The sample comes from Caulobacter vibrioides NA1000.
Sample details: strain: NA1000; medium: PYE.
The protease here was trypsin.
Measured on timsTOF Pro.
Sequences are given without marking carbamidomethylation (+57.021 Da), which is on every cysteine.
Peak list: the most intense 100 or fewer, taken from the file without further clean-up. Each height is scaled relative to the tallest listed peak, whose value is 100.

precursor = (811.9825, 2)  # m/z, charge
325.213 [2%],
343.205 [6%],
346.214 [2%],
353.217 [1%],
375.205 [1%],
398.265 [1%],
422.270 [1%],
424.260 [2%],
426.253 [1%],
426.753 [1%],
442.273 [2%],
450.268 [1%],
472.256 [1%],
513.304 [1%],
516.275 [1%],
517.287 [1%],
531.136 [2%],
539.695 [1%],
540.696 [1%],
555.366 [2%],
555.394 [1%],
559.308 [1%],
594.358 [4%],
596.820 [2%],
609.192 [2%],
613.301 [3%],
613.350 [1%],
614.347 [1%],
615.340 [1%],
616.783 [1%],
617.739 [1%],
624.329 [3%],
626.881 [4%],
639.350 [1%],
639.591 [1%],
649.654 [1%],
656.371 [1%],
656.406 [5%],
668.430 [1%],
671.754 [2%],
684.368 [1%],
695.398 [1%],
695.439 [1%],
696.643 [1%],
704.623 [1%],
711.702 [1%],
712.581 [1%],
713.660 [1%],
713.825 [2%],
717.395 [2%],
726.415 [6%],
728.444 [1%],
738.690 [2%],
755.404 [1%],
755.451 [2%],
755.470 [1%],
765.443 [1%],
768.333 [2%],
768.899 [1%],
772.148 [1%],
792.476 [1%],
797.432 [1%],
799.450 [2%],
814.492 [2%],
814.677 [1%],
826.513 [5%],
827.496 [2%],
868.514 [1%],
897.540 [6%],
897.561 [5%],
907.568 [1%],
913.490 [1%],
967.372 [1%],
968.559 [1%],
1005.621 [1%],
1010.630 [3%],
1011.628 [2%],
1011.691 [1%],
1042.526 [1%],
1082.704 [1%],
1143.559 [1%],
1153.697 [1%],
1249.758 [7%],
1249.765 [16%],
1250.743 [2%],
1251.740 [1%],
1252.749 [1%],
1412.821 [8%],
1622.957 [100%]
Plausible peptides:
1. LPYPAALAAVTLVPAR (99%)
Modified residues: none | Cleavages seen: 11 of 15 | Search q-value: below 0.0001 | Precursor neutral mass: 1621.950 Da | Order taken from the database: P4-A6, P14-R16
Fragment ions:
  1622.957 prec
  1249.765 y13
  1412.821 y14
  726.415 b7
  343.205 y3
  656.406 y6
  826.513 y8
  897.561 y9
  1010.630 y10
  755.451 y15++
  442.273 y4
  1011.628 y10 iso1
  346.214 a3
  555.366 y5
  353.217 internal-PAAL
  755.470 y7